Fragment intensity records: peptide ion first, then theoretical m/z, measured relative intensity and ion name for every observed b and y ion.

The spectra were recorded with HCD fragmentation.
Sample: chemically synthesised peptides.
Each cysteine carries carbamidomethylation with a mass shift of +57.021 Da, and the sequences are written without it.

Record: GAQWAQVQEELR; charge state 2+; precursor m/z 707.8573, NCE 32
129.066 | 19 [b2]; 175.119 | 12 [y1]; 257.124 | 36 [b3]; 288.203 | 13 [y2]; 417.246 | 10 [y3]; 443.204 | 11 [b4]; 514.241 | 11 [b5]; 546.288 | 13 [y4]; 642.299 | 3 [b6]; 674.347 | 38 [y5]
741.368 | 2 [b7]; 773.415 | 42 [y6]; 901.474 | 67 [y7]; 972.511 | 100 [y8]; 1158.590 | 63 [y9]; 1286.649 | 2 [y10]

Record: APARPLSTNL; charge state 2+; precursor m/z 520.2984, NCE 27
132.102 | 25 [y1]; 169.097 | 17 [b2]; 240.134 | 5 [b3]; 246.145 | 57 [y2]; 247.148 | 5 [b5(2+)]; 347.193 | 16 [y3]; 396.235 | 32 [b4]; 397.730 | 16 [b8(2+)]; 434.225 | 8 [y4]; 454.751 | 70 [b9(2+)]
484.780 | 60 [y9(2+)]; 493.288 | 3 [b5]; 606.372 | 49 [b6]; 644.361 | 19 [y6]; 693.404 | 46 [b7]; 794.452 | 100 [b8]; 800.462 | 8 [y7]; 871.500 | 36 [y8]; 908.495 | 71 [b9]; 968.552 | 10 [y9]

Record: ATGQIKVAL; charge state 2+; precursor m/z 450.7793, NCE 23
132.102 | 31 [y1]; 173.092 | 48 [b2]; 203.139 | 26 [y2]; 302.207 | 2 [y3]; 349.713 | 4 [b7(2+)]; 358.172 | 10 [b4]; 364.737 | 8 [y7(2+)]; 385.232 | 5 [b8(2+)]; 415.261 | 22 [y8(2+)]; 430.302 | 20 [y4]
471.256 | 9 [b5]; 543.386 | 28 [y5]; 599.351 | 4 [b6]; 698.420 | 34 [b7]; 728.466 | 100 [y7]; 769.457 | 35 [b8]; 829.514 | 7 [y8]

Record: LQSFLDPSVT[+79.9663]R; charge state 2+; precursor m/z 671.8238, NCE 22
175.119 | 3 [y1]; 242.150 | 79 [b2]; 329.182 | 14 [b3]; 356.133 | 3 [y2]; 476.250 | 8 [b4]; 542.233 | 2 [y4]; 551.252 | 4 [y9(2+)]; 589.334 | 11 [b5]; 615.282 | 10 [y10(2+)]; 639.286 | 56 [y5]
704.361 | 29 [b6]; 754.313 | 34 [y6]; 867.397 | 22 [y7]; 987.515 | 2 [b9]; 1014.466 | 18 [y8]; 1101.498 | 100 [y9]

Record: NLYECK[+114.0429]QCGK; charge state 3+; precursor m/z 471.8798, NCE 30
147.113 | 20 [y1]; 204.134 | 45 [y2]; 228.134 | 35 [b2]; 364.165 | 76 [y3]; 367.684 | 13 [y5(2+)]; 391.198 | 11 [b3]; 447.700 | 58 [y6(2+)]; 492.223 | 53 [y4]; 512.221 | 25 [y7(2+)]; 593.753 | 100 [y8(2+)]
650.295 | 13 [y9(2+)]; 734.361 | 34 [y5]; 894.392 | 73 [y6]; 1023.435 | 26 [y7]